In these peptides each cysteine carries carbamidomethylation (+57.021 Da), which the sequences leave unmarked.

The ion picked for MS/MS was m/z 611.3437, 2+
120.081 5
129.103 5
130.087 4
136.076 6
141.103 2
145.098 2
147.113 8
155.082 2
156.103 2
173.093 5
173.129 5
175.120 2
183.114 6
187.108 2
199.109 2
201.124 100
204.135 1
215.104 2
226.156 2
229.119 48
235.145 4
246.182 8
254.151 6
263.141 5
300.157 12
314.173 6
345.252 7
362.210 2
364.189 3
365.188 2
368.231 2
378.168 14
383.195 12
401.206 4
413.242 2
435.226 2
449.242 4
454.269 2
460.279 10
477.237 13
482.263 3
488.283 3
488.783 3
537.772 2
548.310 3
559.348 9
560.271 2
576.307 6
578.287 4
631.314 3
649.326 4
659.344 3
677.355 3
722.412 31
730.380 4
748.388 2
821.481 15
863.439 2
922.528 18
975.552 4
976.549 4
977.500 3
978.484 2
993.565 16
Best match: DLATVYVDVVK (0.99)
Mods: none
Formula: C56H92N12O18
Calculated mass: 1220.6653 Da
Error: +6.2 ppm
Matched intensity: 82%
Backbone bonds with an ion: 9 of 10
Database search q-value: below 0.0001
Organism: Zalophus californianus
Precursor neutral mass: 1220.673 Da
Residues the ladder does not order: D1-L2
Assigned peaks: y1-H2O (129.103) | y1-NH3 (130.087) | Imm-Y (136.076) | internal AT-CO (145.098) | y1 (147.113) | internal AT-H2O (155.082) | internal AT (173.093) | internal VD-CO (187.108) | a2 (201.124) | internal VD (215.104) | b2 (229.119) | internal VY-CO (235.145) | y2 (246.182) | internal VY (263.141) | b3 (300.157) | internal VDV (314.173) | y3 (345.252) | internal VYV (362.210) | internal TVY (364.189) | internal YVD (378.168) | b4-H2O (383.195) | b4 (401.206) | internal VDVV (413.242) | internal ATVY (435.226) | y4 (460.279) | internal VYVD (477.237) | b5-H2O (482.263) | y9-H2O++ (488.283) | y9-H2O++ M+1 (488.783) | y5 (559.348) | y6 (722.412) | y7 (821.481) | y8 (922.528) | y9-H2O (975.552) | y9-H2O M+1 (976.549) | y9 (993.565)

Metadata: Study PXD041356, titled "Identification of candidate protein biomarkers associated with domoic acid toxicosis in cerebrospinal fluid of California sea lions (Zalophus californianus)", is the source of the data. Derived from Zalophus californianus. Sample conditions: material: cerebrospinal fluid; setting: stranded animals in rehabilitation, collected post-mortem. Protein cleavage by trypsin. Acquisition was done on Orbitrap Fusion Lumos.